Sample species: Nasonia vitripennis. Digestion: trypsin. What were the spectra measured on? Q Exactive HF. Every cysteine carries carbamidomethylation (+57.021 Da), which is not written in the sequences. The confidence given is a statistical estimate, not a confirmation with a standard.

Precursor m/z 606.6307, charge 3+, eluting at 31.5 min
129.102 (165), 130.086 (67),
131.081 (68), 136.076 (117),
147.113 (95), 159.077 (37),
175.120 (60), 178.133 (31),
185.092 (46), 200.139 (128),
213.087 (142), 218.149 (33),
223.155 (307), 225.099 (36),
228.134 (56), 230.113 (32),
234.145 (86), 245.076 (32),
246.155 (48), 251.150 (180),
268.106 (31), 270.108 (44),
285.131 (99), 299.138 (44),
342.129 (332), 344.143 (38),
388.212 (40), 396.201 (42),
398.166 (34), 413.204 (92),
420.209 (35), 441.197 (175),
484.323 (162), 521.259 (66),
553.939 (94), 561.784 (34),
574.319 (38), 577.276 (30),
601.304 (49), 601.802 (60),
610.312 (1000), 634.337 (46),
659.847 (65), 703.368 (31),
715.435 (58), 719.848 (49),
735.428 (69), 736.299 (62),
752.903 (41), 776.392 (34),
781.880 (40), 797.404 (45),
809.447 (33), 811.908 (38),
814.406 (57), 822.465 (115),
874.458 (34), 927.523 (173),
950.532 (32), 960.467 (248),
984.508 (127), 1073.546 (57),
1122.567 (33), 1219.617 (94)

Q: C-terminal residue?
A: R = arginine.

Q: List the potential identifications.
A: SAPDEVPGDQSGGHPVIR
Chance of being right: 99%

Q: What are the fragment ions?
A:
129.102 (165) ?, 130.086 (67) ?,
131.081 (68) a2, 136.076 (117) ?,
147.113 (95) ?, 159.077 (37) b2,
175.120 (60) y1, 178.133 (31) ?,
185.092 (46) ?, 200.139 (128) ?,
213.087 (142) ?, 218.149 (33) ?,
223.155 (307) ?, 225.099 (36) ?,
228.134 (56) a3, 230.113 (32) ?,
234.145 (86) ?, 245.076 (32) ?,
246.155 (48) ?, 251.150 (180) ?,
268.106 (31) ?, 270.108 (44) int. PGD,
285.131 (99) ?, 299.138 (44) ?,
342.129 (332) int. PDE, 344.143 (38) int. DEV,
388.212 (40) ?, 396.201 (42) ?,
398.166 (34) int. PGDQ, 413.204 (92) ?,
420.209 (35) ?, 441.197 (175) int. PDEV,
484.323 (162) y4, 521.259 (66) ?,
553.939 (94) y16+++, 561.784 (34) y11++,
574.319 (38) ?, 577.276 (30) ?,
601.304 (49) y12-H2O++, 601.802 (60) y12-NH3++,
610.312 (1000) y12++, 634.337 (46) ?,
659.847 (65) y13++, 703.368 (31) ?,
715.435 (58) ?, 719.848 (49) ?,
735.428 (69) y7, 736.299 (62) ?,
752.903 (41) ?, 776.392 (34) ?,
781.880 (40) y15++, 797.404 (45) ?,
809.447 (33) ?, 811.908 (38) ?,
814.406 (57) ?, 822.465 (115) y8,
874.458 (34) ?, 927.523 (173) ?,
950.532 (32) y9, 960.467 (248) ?,
984.508 (127) ?, 1073.546 (57) ?,
1122.567 (33) y11, 1219.617 (94) y12